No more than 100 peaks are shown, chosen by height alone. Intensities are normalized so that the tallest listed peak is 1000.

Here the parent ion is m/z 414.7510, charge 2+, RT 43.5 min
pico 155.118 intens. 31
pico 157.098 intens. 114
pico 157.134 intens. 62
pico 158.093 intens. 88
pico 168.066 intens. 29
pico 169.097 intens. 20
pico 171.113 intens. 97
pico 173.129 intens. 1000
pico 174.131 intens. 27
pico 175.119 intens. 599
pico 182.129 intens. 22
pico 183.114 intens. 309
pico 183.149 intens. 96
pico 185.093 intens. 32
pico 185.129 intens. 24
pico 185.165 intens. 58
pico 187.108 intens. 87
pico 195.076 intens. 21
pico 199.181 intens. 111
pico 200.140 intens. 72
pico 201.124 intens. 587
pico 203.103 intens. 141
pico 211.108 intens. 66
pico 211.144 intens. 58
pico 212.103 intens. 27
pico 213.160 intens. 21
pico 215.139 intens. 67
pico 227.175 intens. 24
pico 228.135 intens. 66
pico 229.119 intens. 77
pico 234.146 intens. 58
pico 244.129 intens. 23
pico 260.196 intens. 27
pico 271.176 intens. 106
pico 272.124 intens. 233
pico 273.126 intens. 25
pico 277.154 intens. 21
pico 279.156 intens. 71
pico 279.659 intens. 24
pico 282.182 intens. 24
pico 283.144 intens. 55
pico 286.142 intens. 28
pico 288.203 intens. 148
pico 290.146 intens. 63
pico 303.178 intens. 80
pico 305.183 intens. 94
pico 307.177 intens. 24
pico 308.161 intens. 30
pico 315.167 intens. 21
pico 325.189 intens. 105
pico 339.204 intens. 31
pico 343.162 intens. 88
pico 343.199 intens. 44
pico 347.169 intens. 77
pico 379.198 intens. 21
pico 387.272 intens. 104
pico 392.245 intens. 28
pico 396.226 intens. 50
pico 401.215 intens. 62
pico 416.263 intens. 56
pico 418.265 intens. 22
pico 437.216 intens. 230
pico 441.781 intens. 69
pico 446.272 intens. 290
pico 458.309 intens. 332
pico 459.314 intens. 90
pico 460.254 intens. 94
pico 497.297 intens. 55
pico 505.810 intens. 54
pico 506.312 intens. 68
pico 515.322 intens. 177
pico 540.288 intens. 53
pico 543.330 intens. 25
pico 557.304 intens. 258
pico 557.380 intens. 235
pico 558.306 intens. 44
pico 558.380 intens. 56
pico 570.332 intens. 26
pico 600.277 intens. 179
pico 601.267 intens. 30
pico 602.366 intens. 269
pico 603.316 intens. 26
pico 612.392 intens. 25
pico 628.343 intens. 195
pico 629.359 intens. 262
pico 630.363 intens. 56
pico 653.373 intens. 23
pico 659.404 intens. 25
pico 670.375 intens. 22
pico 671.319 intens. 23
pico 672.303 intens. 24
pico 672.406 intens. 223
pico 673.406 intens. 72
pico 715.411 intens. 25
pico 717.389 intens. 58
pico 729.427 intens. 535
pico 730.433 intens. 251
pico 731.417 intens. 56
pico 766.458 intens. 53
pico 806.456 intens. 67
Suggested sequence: VGDVAVIR
Probability: 99%
Mods: none; Chemical formula: C36H65N11O11; Calculated mass: 827.4865 Da; Bond coverage: 7 of 7; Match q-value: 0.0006; From protein: purine-nucleoside phosphorylase (PNP1, B8C8W1); Location: 83-90; Observed mass: 827.487 Da; Order not fixed by the main ion series: none
Peak identities: y1 (175.119) | y7 (729.427) | y4 (458.309) | y7+i (730.433) | y5 (557.380) | b3 (272.124) | y6 (672.406) | y2 (288.203) | b2 (157.098) | y2-NH3 (271.176) | y3 (387.272) | y4+i (459.314) | int. GDVA (343.162) | y1-NH3 (158.093) | y6+i (673.406) | y5+i (558.380) | int. DVA (286.142) | b3+i (273.126) | a3 (244.129)

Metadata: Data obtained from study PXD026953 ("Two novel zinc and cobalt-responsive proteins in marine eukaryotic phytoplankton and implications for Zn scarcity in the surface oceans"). The sample: organism: Thalassiosira pseudonana; strain: CCMP1335; material: whole cells; treatment: cobalt added (no zinc); time: log phase; medium: EDTA-buffered trace metal seawater medium. Proteolysis was carried out with trypsin. Note that the instrument was Q Exactive.